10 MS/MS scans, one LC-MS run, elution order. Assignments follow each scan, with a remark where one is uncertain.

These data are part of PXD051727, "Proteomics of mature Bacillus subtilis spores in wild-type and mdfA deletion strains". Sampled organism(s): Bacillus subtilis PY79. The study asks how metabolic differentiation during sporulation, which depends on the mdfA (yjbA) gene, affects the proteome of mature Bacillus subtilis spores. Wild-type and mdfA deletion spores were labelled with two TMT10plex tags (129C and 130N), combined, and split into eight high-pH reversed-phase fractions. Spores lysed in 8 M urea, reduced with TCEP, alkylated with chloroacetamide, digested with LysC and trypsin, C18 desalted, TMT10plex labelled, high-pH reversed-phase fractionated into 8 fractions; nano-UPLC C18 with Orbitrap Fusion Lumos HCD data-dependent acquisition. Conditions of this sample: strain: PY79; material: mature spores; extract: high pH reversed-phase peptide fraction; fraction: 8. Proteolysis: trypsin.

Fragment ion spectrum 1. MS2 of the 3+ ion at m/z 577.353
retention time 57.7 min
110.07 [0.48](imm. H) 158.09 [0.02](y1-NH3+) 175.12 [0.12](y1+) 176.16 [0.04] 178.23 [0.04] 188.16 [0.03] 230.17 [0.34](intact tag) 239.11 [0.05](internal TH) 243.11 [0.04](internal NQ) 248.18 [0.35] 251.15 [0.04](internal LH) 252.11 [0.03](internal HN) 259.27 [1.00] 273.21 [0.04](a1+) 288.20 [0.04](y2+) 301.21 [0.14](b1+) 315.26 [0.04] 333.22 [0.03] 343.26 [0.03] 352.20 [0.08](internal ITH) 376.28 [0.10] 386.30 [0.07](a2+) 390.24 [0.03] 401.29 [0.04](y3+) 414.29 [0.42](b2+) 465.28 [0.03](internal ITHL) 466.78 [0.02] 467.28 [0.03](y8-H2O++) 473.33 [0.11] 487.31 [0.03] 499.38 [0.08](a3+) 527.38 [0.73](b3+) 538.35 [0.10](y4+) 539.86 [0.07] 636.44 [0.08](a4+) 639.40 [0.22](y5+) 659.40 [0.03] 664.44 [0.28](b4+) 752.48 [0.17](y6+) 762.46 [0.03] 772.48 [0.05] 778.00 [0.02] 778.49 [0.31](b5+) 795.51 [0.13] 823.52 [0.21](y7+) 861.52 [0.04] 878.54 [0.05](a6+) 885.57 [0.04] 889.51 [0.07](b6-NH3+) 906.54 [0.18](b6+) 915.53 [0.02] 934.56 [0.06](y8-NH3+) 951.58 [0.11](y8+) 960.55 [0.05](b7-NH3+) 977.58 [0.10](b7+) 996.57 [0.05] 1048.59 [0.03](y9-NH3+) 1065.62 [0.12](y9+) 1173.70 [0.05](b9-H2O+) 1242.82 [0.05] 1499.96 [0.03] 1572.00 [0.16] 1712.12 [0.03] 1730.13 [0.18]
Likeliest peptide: (+229.16)-ALLHNQAITHLLR via the M+1 peak, very high

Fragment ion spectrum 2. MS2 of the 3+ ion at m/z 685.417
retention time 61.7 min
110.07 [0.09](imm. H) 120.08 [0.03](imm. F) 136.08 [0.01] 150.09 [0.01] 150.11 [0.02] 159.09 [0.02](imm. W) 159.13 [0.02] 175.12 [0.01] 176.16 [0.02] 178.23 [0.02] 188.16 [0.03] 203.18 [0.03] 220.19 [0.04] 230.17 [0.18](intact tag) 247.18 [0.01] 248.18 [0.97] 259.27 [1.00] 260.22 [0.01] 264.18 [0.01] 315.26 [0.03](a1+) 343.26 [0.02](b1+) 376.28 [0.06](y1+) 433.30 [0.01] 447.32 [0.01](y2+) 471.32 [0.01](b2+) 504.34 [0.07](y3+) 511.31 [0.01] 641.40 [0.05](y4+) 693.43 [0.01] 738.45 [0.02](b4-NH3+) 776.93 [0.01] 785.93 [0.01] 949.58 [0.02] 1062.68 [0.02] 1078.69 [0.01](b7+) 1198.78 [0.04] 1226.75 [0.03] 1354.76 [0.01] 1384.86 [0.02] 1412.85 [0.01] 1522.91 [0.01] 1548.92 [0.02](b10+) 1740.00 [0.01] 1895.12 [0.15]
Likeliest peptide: (+229.16)-LQQRPLLFWHGAK(+229.16) via the M+2 peak, high

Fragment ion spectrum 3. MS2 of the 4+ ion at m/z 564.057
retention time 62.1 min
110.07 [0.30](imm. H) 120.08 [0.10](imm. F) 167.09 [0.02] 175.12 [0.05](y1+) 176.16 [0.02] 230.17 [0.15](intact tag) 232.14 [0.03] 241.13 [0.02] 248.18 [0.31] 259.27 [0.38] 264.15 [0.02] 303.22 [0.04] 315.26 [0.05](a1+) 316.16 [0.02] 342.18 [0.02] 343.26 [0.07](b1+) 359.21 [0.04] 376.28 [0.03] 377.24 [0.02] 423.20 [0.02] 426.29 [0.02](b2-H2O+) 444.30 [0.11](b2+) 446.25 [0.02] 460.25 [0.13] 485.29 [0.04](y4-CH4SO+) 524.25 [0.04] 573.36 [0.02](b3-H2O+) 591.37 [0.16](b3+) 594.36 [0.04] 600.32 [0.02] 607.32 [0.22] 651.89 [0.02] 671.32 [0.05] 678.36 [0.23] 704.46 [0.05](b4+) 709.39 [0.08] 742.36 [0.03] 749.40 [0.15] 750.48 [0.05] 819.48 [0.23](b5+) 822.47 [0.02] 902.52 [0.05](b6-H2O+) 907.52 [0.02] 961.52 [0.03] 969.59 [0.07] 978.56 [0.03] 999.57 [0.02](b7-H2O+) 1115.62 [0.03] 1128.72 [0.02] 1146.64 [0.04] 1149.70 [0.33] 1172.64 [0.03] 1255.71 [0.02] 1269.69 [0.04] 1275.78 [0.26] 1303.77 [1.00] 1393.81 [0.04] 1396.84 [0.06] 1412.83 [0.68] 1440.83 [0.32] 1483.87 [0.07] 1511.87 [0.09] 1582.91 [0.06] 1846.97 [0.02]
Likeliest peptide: (+229.16)-ITFLDTPGHAAFTTM(+15.99)RAR via the M+2 peak, moderate; alternatively (+229.16)-ITFLDTP(+15.99)GHAAFTTMRAR via the M+2 peak, very low
Localization is not certain.

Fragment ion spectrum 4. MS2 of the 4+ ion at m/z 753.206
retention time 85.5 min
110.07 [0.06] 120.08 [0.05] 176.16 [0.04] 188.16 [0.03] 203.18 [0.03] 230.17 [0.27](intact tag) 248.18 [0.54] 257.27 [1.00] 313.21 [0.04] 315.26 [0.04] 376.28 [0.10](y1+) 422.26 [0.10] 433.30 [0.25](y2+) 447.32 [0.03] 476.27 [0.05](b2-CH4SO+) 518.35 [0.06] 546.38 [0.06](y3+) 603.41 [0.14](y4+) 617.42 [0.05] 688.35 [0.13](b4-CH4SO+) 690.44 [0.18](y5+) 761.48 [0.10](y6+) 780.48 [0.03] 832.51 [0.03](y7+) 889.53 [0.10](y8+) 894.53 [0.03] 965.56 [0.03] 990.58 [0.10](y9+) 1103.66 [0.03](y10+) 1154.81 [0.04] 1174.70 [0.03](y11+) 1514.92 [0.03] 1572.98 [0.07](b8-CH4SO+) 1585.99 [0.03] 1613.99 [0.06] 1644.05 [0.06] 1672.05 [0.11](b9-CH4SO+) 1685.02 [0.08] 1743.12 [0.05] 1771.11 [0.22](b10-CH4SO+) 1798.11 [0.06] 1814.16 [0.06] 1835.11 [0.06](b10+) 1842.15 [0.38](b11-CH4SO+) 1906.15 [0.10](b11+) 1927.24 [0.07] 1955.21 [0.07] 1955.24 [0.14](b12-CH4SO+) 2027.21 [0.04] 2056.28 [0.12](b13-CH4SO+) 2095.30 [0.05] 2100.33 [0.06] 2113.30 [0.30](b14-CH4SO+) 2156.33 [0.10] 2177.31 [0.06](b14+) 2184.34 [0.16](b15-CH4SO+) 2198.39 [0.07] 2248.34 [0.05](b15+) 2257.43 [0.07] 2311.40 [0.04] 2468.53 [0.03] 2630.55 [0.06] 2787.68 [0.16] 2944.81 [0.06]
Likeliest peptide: (+229.16)-M(+15.99)YPDLK(+229.16)GK(+229.16)VVAITGAASGLGK(+229.16) via the M+1 peak, very high

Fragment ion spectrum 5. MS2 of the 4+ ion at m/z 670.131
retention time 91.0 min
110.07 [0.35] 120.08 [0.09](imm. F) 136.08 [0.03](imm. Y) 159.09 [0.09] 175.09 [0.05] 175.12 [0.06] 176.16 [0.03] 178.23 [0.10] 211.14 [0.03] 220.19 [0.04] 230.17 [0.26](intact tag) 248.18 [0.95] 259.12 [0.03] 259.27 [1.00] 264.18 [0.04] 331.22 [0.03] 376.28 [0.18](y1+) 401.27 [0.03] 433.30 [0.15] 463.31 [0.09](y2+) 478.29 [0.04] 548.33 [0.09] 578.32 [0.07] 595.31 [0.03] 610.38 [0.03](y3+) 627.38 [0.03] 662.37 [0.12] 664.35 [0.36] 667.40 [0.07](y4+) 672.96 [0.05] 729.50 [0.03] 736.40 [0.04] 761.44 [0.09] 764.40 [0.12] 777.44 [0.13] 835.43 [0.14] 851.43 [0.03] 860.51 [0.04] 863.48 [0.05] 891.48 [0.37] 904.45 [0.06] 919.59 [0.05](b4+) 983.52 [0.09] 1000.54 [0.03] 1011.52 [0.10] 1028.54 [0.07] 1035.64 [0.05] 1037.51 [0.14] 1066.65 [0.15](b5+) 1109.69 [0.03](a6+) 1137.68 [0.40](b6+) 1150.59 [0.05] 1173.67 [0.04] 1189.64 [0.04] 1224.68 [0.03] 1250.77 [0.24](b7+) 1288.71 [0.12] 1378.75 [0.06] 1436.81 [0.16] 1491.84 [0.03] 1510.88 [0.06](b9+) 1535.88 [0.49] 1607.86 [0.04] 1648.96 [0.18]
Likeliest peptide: (+229.16)-K(+229.16)NFAFAIPYLQ(+0.98)EQGFSK(+229.16) via the M+1 peak, low; alternatively (+229.16)-K(+229.16)NFAFAIPYLQEQGFSK(+229.16) via the M+2 peak, very low; alternatively (+229.16)-K(+229.16)NFAFAIPYLQEQ(+0.98)GFSK(+229.16) via the M+1 peak, very low
The extra dalton could be deamidation or an isotope peak.

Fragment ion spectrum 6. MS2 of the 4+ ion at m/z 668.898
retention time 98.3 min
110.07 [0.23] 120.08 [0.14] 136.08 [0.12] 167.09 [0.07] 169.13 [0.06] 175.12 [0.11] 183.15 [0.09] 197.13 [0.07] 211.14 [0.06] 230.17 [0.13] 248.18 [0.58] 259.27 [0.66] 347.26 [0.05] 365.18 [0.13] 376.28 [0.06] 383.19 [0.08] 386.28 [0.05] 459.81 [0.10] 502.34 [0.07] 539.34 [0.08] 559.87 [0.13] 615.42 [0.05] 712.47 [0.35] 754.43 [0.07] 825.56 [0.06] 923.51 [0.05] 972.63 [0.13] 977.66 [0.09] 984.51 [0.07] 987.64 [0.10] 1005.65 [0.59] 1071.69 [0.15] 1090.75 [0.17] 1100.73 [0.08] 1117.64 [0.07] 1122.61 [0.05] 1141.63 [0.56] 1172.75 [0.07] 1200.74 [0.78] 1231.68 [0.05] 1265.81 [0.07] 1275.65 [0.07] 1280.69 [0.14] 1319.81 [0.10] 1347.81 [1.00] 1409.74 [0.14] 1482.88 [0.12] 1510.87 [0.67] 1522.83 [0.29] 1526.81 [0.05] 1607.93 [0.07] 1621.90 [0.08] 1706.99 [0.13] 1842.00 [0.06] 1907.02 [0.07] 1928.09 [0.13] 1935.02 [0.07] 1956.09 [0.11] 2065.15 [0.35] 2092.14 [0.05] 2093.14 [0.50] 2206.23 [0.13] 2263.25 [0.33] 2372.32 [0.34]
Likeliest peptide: unknown

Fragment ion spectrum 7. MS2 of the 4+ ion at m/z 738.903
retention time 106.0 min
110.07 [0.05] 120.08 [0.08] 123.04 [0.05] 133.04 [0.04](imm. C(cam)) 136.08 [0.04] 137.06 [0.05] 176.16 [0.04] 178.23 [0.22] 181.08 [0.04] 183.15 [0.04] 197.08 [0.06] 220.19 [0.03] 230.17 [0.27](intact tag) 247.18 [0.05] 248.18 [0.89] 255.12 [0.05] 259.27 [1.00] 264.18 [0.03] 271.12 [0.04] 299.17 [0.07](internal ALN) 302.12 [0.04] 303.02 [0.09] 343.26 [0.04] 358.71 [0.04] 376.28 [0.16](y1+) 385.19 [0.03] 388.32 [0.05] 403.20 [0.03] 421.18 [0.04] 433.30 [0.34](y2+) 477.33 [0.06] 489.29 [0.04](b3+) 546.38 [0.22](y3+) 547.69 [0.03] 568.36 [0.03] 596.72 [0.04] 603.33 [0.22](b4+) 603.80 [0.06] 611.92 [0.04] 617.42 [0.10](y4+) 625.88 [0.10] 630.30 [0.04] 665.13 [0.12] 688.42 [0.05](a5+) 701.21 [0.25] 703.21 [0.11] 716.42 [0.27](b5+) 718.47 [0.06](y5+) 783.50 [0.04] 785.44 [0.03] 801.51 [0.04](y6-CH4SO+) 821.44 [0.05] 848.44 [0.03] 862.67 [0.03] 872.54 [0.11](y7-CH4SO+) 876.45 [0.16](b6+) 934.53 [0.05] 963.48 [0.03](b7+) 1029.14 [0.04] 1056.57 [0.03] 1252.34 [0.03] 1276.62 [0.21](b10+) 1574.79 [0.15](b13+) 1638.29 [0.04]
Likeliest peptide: (+229.16)-ATSNIC(+57.02)SNQALNALAASVAM(+15.99)TALGK(+229.16) via the M+1 peak, very high

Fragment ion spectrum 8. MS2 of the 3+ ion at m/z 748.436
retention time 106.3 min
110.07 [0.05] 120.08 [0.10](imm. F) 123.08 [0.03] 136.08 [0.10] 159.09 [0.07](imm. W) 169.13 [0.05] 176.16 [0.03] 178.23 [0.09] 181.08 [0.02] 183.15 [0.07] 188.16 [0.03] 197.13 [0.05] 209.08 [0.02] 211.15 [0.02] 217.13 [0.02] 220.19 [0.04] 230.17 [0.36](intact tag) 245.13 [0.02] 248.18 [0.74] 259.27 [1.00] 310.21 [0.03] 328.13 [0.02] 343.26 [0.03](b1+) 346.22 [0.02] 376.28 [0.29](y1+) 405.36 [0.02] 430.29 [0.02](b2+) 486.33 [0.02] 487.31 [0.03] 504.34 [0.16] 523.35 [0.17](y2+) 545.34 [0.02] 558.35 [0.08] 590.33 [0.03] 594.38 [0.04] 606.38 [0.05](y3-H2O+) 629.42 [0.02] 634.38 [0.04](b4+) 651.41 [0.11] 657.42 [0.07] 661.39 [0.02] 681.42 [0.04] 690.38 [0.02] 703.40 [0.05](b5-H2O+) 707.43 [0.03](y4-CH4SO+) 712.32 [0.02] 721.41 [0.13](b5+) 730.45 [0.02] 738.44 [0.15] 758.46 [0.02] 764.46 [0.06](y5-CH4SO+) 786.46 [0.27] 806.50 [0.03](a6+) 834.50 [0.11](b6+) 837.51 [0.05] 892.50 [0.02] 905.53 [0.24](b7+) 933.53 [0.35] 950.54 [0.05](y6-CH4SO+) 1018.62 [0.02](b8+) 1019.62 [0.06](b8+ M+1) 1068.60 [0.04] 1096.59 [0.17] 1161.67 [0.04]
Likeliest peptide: (+229.16)-LSFGSLAIPIWGM(+15.99)TFK(+229.16) via the M+1 peak, moderate; alternatively (+229.16)-LSFGSLAIPIW(+15.99)GMTFK(+229.16) via the M+1 peak, very low
Localization is not certain.

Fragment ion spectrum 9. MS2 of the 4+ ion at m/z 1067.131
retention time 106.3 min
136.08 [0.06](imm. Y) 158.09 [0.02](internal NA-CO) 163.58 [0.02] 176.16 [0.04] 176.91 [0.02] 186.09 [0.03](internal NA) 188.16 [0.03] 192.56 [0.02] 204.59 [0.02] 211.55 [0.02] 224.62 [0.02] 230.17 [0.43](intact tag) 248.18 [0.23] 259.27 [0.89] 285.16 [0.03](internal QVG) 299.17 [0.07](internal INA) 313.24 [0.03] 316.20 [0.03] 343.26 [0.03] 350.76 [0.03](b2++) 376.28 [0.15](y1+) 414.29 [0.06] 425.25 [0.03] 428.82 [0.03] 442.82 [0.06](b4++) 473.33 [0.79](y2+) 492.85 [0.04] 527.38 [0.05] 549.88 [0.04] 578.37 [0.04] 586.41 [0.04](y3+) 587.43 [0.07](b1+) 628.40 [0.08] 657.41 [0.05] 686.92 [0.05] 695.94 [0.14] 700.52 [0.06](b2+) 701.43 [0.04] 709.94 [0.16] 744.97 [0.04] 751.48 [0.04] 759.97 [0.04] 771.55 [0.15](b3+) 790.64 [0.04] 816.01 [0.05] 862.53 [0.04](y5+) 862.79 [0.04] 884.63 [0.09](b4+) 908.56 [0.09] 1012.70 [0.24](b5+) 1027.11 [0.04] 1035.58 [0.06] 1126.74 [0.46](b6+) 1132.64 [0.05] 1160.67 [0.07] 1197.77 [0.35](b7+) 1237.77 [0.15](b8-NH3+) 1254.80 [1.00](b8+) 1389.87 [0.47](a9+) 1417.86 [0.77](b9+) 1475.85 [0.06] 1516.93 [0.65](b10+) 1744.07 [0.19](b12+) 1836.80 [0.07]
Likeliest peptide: (+229.16)-K(+229.16)LALQNAGYVINAIQVGGYK(+229.16)PSTVIDFEIPK(+229.16) via the M+2 peak, high

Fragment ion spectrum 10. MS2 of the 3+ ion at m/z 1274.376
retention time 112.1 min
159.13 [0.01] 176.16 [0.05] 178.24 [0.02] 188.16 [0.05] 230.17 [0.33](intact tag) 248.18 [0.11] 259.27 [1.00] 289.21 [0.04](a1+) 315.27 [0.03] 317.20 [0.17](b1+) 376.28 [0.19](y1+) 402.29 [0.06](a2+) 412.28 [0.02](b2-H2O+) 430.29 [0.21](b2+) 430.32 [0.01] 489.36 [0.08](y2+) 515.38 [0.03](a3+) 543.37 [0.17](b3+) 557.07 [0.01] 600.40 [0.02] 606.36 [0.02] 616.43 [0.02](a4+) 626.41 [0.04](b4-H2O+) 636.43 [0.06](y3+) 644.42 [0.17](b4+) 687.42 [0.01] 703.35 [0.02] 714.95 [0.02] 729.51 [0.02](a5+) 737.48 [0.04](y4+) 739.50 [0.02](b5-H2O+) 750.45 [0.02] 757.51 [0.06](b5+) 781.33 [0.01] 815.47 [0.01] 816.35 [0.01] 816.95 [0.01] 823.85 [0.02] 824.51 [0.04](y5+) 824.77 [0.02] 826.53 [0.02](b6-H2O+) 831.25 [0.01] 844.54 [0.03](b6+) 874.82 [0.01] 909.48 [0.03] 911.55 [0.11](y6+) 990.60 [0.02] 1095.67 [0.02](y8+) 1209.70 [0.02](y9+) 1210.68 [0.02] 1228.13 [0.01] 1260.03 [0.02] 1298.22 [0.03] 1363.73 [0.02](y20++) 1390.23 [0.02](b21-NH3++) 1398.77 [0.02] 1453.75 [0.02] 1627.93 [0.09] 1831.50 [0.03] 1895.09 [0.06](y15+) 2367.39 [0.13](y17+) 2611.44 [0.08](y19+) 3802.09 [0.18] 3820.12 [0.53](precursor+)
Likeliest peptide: (+229.16)-SLLTLSYSDEDK(+229.16)DRTESVLNAISSTFLK(+229.16) via the M+1 peak, very high